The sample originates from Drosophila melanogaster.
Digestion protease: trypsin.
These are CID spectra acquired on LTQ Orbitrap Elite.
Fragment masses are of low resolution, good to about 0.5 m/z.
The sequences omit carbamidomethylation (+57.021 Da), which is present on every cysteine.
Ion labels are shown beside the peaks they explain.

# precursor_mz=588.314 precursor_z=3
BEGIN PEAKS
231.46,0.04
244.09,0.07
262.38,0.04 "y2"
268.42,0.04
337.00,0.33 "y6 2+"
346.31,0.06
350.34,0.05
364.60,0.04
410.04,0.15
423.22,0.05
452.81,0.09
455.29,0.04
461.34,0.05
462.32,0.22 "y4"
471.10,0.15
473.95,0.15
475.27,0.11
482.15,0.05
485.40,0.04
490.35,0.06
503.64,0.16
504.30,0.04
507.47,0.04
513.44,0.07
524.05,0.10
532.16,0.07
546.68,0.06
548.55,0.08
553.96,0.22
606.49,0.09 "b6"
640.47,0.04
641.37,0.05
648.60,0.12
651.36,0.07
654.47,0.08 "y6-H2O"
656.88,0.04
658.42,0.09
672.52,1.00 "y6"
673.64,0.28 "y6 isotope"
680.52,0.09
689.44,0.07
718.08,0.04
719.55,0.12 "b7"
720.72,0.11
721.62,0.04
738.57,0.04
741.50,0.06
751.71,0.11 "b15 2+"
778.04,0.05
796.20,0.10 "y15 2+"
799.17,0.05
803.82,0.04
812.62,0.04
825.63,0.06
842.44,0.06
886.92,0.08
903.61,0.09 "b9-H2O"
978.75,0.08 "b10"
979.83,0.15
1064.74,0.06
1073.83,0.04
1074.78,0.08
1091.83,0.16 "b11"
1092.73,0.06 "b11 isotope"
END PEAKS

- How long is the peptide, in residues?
  It has 17 residues.

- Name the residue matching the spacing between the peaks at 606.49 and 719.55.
  Difference 113.06, in line with leucine or isoleucine (L/I) (residue mass 113.08).

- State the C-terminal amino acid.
  R (arginine).

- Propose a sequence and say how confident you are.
  #1 ATFASQITTGIPIAESR (99%)

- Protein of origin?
  Period circadian protein (per, P07663), residues 284 to 300.

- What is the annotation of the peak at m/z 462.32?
  The peak at m/z 462.32 is assigned to y4, which represents the last 4 residues (AESR), charge 1+.

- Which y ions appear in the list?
  y2, y4, y6 and y15.

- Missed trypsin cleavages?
  None present.